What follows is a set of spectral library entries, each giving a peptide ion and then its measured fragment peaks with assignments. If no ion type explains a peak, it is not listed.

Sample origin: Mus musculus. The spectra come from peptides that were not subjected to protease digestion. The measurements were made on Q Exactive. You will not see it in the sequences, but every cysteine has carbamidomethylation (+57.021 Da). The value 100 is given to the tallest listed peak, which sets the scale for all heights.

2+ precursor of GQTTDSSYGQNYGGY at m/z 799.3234
101.069 ... 22.3 Q immonium
136.075 ... 100.0 Y immonium
182.080 ... 88.4 y1
186.087 ... 45.3 b2
239.101 ... 48.3 y2
278.112 ... 23.5 y3-H2O
287.134 ... 17.2 b3
296.122 ... 26.5 y3
459.186 ... 15.7 y4
463.192 ... 13.5 internal-YGQN
573.224 ... 14.5 y5
Match confidence: 0.99

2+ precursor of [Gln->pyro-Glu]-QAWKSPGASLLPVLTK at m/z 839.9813
129.102 ... 66.4 y1-H2O
147.112 ... 6.5 y1
159.091 ... 12.8 W immonium
169.133 ... 5.1 internal-PV-CO
197.128 ... 8.7 internal-PV
226.118 ... 4.7 internal-PGA
248.160 ... 13.3 y2
310.212 ... 6.6 internal-LPV
315.181 ... 16.2 internal-WK
361.243 ... 11.1 y3
497.249 ... 7.7 b4
539.314 ... 8.7 internal-PGASLL
556.287 ... 4.3 a5
557.365 ... 49.2 y5
566.270 ... 8.0 b5-H2O
584.281 ... 45.5 b5
670.449 ... 7.0 y6
870.567 ... 7.0 y8
998.626 ... 5.1 y10
1009.506 ... 6.3 b10
1095.675 ... 71.6 y11
1104.579 ... 5.1 b11-H2O
1122.590 ... 13.7 b11
1164.694 ... 5.6 y12-H2O
1182.707 ... 32.5 y12
1310.799 ... 7.1 y13
1318.714 ... 4.5 b13
1678.946 ... 100.0 parent
Match confidence: 0.99

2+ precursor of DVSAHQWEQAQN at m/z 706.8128
101.070 ... 68.0 Q immonium
102.056 ... 32.8 E immonium
110.072 ... 55.5 H immonium
133.061 ... 49.1 y1
187.107 ... 100.0 a2
215.102 ... 30.2 b2
243.109 ... 58.6 y2-H2O
244.093 ... 75.9 y2-NH3
261.120 ... 26.6 y2
311.134 ... 23.9 b6-NH3++
315.129 ... 25.3 y3-NH3
510.229 ... 24.0 b5
638.293 ... 50.4 b6
824.356 ... 55.5 b7
953.403 ... 65.4 b8
1081.476 ... 52.2 b9
1152.499 ... 43.9 b10
Match confidence: 0.99